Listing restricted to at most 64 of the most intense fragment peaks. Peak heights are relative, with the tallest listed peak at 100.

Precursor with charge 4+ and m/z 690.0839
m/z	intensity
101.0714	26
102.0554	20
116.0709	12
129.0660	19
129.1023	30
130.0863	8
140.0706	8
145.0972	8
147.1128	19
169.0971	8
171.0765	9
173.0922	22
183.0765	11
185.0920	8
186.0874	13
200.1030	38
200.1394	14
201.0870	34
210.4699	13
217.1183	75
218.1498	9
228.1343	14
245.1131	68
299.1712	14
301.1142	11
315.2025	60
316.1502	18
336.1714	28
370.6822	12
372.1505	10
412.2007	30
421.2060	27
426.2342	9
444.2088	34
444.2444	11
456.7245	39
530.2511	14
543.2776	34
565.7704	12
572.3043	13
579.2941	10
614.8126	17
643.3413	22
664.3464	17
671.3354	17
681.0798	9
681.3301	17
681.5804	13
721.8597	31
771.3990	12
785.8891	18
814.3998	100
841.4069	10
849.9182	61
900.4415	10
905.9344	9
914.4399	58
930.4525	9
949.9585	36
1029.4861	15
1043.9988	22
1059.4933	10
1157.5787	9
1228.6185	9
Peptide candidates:
- TE[+14.0157]AQVQSTAEAGQDVAKEEQAQEPAK [90%]
Mods: methylation on E2 | Molecular formula: C113H185N33O47 | Monoisotopic mass: 2756.3101 Da | Error: -1.3 ppm | Matched intensity: 82% | Bonds covered: 23 of 25 | Neutral mass: 2756.306 Da
Marked peaks:
101.0714 Q immonium
102.0554 E immonium
129.0660 int AG
129.1023 y1-H2O
130.0863 y1-NH3
145.0972 int TA-CO
147.1128 y1
169.0971 int PA
173.0922 int TA
183.0765 int AE-H2O
186.0874 int GQ
200.1030 int AQ
200.1394 y2-H2O
201.0870 int AE
217.1183 a2
218.1498 y2
228.1343 int QV
245.1131 b2
299.1712 int AQV
301.1142 int GQD
315.2025 y3
316.1502 b3
372.1505 int AGQD
426.2342 y4-H2O
444.2088 b4
444.2444 y4
543.2776 b5
572.3043 y5
579.2941 y10(2+)
614.8126 y11(2+)
643.3413 y6
664.3464 y12(2+)
671.3354 b6
721.8597 y13(2+)
771.3990 y7
785.8891 y14(2+)
814.3998 y15(2+)
841.4069 b8-H2O
849.9182 y16(2+)
900.4415 y8
905.9344 y17-NH3(2+)
914.4399 y17(2+)
930.4525 b9
949.9585 y18(2+)
1029.4861 y9
1043.9988 y20(2+)
1059.4933 b10
1157.5787 y10
1228.6185 y11

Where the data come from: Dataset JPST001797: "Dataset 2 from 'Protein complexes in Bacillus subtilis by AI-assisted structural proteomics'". The sample was taken from Bacillus subtilis subsp. subtilis str. 168. The sample: strain: 168; material: cell debris (insoluble fraction); treatment: in-cell crosslinking with DSSO; fraction: SCX 4, SEC 8. The enzyme used for digestion was trypsin. The instrument was Q Exactive HF.